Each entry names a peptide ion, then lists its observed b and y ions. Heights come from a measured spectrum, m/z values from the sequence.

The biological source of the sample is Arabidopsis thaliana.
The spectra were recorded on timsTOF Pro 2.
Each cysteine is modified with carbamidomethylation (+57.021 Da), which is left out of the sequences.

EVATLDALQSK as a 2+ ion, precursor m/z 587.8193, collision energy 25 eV
362.203 | 75% y3
401.203 | 64% b4
475.287 | 41% y4
661.352 | 79% y6
774.436 | 51% y7
813.435 | 100% b8
875.483 | 68% y8
946.520 | 56% y9

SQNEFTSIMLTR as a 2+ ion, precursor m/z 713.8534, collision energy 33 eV
520.291 | 98% y4
707.299 | 42% b6
720.407 | 89% y6
821.455 | 40% y7
968.523 | 42% y8
1097.566 | 100% y9
1211.609 | 39% y10

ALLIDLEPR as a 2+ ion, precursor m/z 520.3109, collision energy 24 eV
272.172 | 5% y2
514.298 | 100% y4
526.324 | 43% b5
629.325 | 73% y5
742.409 | 61% y6
768.450 | 42% b7
855.493 | 67% y7

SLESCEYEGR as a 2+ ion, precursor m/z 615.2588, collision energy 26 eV
232.140 | 100% y2
361.183 | 80% y3
417.198 | 89% b4
524.246 | 47% y4
577.229 | 50% b5
653.289 | 31% y5
813.320 | 71% y6
900.352 | 81% y7
1029.394 | 41% y8